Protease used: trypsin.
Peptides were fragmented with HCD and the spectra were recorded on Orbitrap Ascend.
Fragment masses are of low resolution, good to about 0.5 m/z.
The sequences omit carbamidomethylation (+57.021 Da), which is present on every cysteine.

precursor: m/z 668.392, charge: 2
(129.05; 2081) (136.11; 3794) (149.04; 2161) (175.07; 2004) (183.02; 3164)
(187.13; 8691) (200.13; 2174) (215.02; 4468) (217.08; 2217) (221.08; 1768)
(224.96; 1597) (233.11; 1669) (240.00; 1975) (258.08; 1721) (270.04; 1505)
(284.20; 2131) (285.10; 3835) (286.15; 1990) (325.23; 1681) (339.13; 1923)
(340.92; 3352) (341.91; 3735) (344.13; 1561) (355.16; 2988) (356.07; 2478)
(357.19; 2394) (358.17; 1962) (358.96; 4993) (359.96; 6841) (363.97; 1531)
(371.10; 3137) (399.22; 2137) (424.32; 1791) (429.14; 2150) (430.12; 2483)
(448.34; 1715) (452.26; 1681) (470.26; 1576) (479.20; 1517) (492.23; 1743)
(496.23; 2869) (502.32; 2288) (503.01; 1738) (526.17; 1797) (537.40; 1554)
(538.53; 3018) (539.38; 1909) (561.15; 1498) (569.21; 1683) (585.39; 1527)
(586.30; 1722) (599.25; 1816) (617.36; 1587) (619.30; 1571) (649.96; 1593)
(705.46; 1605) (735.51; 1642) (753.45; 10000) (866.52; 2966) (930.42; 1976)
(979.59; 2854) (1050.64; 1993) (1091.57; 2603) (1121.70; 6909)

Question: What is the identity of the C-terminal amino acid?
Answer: Lysine, written K.

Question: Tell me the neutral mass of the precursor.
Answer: Evaluating 2 × (m/z − 1.00728) gives 1334.769 Da.

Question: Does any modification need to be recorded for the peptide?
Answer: Yes, modified as follows: a heavy SILAC label on K12.

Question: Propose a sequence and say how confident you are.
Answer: TIAALLPCLLDK(+8.01)
Reliability: 99%
Also possible: none

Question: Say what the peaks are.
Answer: 187.13 a2+, 215.02 b2+, 270.04 y2+, 286.15 b3+, 339.13 b4-H2O+, 357.19 b4+, 452.26 b5-H2O+, 470.26 b5+, 496.23 y4+, 753.45 y6+, 866.52 y7+, 979.59 y8+, 1050.64 y9+, 1121.70 y10+